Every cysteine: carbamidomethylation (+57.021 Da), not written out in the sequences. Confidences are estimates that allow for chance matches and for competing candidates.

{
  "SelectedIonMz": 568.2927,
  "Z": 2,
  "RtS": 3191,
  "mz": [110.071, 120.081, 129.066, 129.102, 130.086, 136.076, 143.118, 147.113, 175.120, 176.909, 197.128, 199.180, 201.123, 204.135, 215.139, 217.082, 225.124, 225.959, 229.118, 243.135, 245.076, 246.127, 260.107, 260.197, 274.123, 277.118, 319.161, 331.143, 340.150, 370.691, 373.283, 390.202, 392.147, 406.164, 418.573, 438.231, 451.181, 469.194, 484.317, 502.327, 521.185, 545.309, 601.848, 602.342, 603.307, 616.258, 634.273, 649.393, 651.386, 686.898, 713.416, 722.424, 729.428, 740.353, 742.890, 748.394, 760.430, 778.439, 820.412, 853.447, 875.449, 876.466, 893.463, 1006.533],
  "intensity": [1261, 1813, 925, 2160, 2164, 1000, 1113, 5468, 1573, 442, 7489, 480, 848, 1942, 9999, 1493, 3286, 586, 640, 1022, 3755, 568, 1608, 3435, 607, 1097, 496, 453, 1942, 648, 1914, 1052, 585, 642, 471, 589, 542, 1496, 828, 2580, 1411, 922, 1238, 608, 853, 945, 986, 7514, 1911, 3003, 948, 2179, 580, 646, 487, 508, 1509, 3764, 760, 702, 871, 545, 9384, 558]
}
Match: ELDEFELLK, 0.90
Modified residues: none
Elemental formula: C52H82N10O18
Error: -8.8 ppm
Share of listed intensity explained: 67%
Bonds covered: 8 of 8
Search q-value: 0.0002
Neutral mass: 1134.571 Da
What each peak is: imm. F at 120.081; y1-H2O+ at 129.102; y1-NH3+ at 130.086; y1+ at 147.113; internal LD-CO at 201.123; a2+ at 215.139; internal DE-CO at 217.082; b2-H2O+ at 225.124; internal LD at 229.118; b2+ at 243.135; internal DE at 245.076; y2+ at 260.197; internal EF at 277.118; b3-H2O+ at 340.150; y3+ at 373.283; internal FEL at 390.202; internal DEF at 392.147; internal EFE at 406.164; y7-H2O++ at 438.231; b4-H2O+ at 469.194; y4-H2O+ at 484.317; y4+ at 502.327; internal DEFE at 521.185; b5-H2O+ at 616.258; b5+ at 634.273; y5+ at 649.393; y6-H2O+ at 760.430; y6+ at 778.439; y7-H2O+ at 875.449; y7+ at 893.463; y8+ at 1006.533

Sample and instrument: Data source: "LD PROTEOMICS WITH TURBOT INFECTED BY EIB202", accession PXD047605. Species sampled: Scophthalmus maximus. Peptides were generated by digestion with trypsin. Precursors were fragmented using HCD; instrument: Q Exactive HF.